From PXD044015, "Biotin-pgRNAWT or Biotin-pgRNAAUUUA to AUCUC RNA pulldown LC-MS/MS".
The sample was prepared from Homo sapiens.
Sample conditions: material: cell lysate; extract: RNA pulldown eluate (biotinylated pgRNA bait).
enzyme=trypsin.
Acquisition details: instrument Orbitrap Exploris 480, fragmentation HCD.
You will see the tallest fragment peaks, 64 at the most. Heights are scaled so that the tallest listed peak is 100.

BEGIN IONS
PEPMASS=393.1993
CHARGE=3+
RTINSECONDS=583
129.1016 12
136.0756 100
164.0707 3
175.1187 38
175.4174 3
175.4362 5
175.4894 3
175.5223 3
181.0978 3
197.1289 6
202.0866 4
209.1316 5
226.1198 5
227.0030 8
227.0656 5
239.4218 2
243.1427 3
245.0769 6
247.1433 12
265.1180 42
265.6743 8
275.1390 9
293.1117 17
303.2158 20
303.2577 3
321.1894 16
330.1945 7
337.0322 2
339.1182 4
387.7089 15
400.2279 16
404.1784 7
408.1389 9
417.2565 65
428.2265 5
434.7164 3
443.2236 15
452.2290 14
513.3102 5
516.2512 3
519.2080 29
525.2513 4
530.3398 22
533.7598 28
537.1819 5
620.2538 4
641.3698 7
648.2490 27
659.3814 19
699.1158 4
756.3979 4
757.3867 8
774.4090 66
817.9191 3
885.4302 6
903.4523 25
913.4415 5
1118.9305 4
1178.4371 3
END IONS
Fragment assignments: y1 = 175.1187 | y3(2+) = 209.1316 | y4(2+) = 265.6743 | y5-H2O(2+) = 321.1894 | y5(2+) = 330.1945 | y3-NH3 = 400.2279 | y3 = 417.2565 | y4-NH3 = 513.3102 | b4 = 519.2080 | y4 = 530.3398 | a5 = 620.2538 | y5-H2O = 641.3698 | b5 = 648.2490 | y5 = 659.3814
Rank 1: (+42.01)-M(+15.99)SLEEIKNR
Match confidence: high
Runners-up: (+42.01)-M(+15.99)SLEEINKR (very low)
Modified residues: acetylation on the N-terminus and oxidation on M1
Error: -4.1 ppm
Cleavages seen: 4 of 8
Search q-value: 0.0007
Protein match: Ankyrin repeat and LEM domain-containing protein 2 (ANKLE2, Q86XL3)
Residues: 646-654
Organism: Homo sapiens